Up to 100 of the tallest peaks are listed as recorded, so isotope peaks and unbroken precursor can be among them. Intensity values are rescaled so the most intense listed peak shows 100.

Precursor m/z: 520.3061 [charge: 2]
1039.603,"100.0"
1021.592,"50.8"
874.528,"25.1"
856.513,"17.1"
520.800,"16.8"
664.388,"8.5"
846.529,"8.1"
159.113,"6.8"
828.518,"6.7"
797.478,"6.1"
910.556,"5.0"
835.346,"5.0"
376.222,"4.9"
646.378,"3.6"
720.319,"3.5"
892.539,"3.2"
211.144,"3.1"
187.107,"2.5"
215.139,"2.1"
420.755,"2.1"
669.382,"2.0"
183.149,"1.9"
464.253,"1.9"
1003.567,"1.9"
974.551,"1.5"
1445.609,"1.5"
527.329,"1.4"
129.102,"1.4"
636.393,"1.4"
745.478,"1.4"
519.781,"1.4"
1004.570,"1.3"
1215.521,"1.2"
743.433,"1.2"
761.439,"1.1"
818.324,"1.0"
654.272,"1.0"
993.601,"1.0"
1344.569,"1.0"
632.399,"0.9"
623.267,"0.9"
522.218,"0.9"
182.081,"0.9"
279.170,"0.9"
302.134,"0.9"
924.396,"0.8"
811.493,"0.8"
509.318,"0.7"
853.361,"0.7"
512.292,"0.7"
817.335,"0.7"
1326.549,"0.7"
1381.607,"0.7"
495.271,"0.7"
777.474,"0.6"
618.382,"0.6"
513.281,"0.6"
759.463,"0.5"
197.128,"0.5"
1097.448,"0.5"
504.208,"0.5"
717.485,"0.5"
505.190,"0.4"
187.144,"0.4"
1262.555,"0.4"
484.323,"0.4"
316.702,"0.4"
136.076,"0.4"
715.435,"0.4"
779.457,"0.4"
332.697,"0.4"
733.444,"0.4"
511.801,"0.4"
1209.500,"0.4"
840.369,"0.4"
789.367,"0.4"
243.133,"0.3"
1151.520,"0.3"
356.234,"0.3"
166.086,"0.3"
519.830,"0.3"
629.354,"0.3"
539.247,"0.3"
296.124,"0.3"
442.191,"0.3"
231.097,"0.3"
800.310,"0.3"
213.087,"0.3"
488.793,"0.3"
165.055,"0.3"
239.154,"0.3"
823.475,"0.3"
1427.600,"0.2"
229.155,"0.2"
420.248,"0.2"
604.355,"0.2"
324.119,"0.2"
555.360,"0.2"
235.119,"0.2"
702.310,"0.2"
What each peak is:
- 166.09: y1 +F
- 279.17: y2 +L
- 376.22: y3 +P
- 513.28: y4 +H
- 669.38: y5 +R
- 797.48: y6 +K
- 910.56: y7 +L
- 243.13: b2 +EL
- 527.33: b4 +KR
- 664.39: b5 +H
- 332.70: b5^2+
- 761.44: b6 +P
- 874.53: b7 +L
- 495.27: y4-H2O
- 509.32: b4-H2O
- 646.38: b5-H2O
- 743.43: b6-H2O
- 856.51: b7-H2O
- 215.14: a2
- 636.39: a5
- 733.44: a6
- 846.53: a7
- 1039.60: precursor
Candidate peptides:
1. ELKRHPLF - 99%
Chemical formula: C49H78N14O11; Monoisotopic mass: 1038.5974 Da; Intensity explained: 57%; Bond coverage: 7 of 7; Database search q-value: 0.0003; Protein match: Serine/threonine-protein kinase greatwall (MASTL, Q96GX5); Taxon: Homo sapiens; Measured neutral mass: 1038.598 Da; Order taken from the database: none

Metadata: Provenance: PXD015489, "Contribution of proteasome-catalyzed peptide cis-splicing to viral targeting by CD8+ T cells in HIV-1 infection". Sample from Homo sapiens. Cells lysed, HLA-I complexes immunoprecipitated with W6/32, peptides acid-eluted, RP-HPLC fractionated (odd/even pools without beta2-microglobulin), label-free LC-MS/MS on Orbitrap Fusion Lumos with de novo sequencing. Experimental condition: strain: C8166; material: T cell line cells; treatment: uninfected; extract: HLA class I-bound peptides (W6/32 immunoprecipitation). Enzyme: none (no digestion step). For these measurements the instrument was Orbitrap Fusion Lumos.